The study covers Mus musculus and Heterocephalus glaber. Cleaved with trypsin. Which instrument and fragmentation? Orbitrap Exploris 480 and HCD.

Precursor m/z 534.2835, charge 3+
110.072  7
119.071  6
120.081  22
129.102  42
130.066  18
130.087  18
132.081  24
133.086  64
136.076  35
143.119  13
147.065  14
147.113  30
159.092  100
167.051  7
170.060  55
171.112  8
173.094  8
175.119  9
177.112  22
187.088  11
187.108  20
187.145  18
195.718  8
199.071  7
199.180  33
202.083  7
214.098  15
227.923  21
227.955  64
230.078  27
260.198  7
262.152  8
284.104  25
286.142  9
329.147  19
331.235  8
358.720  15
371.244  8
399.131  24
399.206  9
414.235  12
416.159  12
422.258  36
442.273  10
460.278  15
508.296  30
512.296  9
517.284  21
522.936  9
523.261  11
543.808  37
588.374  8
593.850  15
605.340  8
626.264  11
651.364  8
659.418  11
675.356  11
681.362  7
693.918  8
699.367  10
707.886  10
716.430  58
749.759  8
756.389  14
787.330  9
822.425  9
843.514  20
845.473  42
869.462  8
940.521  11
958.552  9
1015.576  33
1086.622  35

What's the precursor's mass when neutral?
Take the m/z, subtract 1.00728, multiply what remains by 3, and you get 1599.829 Da.

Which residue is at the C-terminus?
Lysine, symbol K.

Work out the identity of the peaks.
y1-H2O 129.102
y1-NH3 130.087
internal VA-CO 143.119
y1 147.113
imm(W) 159.092
internal VA 171.112
internal ND-CO 202.083
internal ND 230.078
y2 260.198
b2-NH3 284.104
internal DVA 286.142
internal NDV 329.147
y3 331.235
y7++ 358.720
b3-NH3 399.131
y8-H2O++ 414.235
b3 416.159
y4-H2O 442.273
y4 460.278
y10++ 508.296
y11++ 543.808
y5 588.374
b6-NH3 626.264
y6 659.418
y14-NH3++ 699.367
y14++ 707.886
y7 716.430
y8 845.473
y9 958.552
y10 1015.576
y11 1086.622

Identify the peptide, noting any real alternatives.
WNDVAGLEGAKEALK, probability 0.99

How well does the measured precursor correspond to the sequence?
+1.9 ppm, based on a calculated m/z of 534.2825.

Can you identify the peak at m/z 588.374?
The m/z 588.374 peak is y5, meaning the last 5 residues (KEALK), charge 1+.

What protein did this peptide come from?
Vacuolar protein sorting-associated protein 4A (Vps4a, Q8VEJ9, Mus musculus), residues 126 to 140 (not unique: other genes encoding it, 2).